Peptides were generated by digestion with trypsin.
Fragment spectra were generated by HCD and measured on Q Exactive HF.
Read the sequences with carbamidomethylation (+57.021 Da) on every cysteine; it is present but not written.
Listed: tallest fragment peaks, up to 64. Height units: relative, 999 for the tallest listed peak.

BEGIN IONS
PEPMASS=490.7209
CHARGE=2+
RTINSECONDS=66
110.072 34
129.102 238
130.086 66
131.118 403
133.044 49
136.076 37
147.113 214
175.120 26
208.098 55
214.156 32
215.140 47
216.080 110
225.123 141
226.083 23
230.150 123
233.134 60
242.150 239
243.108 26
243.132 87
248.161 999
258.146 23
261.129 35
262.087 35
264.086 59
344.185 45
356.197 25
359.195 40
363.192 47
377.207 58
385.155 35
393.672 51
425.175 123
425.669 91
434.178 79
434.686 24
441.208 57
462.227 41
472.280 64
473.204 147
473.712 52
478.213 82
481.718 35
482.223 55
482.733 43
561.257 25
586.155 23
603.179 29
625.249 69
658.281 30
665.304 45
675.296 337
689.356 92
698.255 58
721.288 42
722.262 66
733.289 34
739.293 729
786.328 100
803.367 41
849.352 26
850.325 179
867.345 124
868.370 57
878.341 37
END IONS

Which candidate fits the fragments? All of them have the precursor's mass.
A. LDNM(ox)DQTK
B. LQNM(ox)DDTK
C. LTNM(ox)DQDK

Answer: B

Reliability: almost certain
Assigned peaks: 129.102 y1-H2O, 130.086 y1-NH3, 147.113 y1, 214.156 a2, 225.123 b2-NH3, 230.150 y2-H2O, 242.150 b2, 243.108 internal QN, 248.161 y2, 262.087 internal NM(ox), 356.197 b3, 363.192 y3, 425.175 y7-H2O²⁺, 425.669 y7-NH3²⁺, 434.178 y7²⁺, 478.213 y4, 481.718 prec-H2O²⁺, 625.249 y5, 675.296 y6-CH4SO, 721.288 y6-H2O, 722.262 y6-NH3, 733.289 b6, 739.293 y6, 849.352 y7-H2O, 850.325 y7-NH3, 867.345 y7